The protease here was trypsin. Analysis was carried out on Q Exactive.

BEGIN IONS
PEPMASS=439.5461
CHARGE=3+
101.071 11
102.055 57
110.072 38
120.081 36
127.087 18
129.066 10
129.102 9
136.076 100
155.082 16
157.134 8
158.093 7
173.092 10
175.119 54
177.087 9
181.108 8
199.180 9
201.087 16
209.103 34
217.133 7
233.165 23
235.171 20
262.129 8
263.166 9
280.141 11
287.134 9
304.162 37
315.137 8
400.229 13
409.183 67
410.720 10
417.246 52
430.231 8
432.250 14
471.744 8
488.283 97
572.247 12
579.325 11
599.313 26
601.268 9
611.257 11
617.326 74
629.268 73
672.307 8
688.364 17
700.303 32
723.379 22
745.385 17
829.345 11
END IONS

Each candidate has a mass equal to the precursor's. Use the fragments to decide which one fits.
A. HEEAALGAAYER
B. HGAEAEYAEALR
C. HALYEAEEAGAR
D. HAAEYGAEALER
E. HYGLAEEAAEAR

HAAEYGAEALER, choice D.

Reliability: 99%
Peak identities: 175.119: y1 +R, 304.162: y2 +E, 417.246: y3 +L, 488.283: y4 +A, 617.326: y5 +E, 688.364: y6 +A, 745.385: y7 +G, 209.103: b2 +HA, 280.141: b3 +A, 409.183: b4 +E, 572.247: b5 +Y, 629.268: b6 +G, 315.137: b6^2, 700.303: b7 +A, 829.345: b8 +E, 158.093: y1-NH3, 287.134: y2-NH3, 599.313: y5-H2O, 262.129: b3-H2O, 611.257: b6-H2O, 181.108: a2, 672.307: a7, 101.071: GA-CO internal, 129.066: GA internal, 173.092: AE-CO internal, 201.087: AE internal, 102.055: immonium E, 110.072: immonium H, 136.076: immonium Y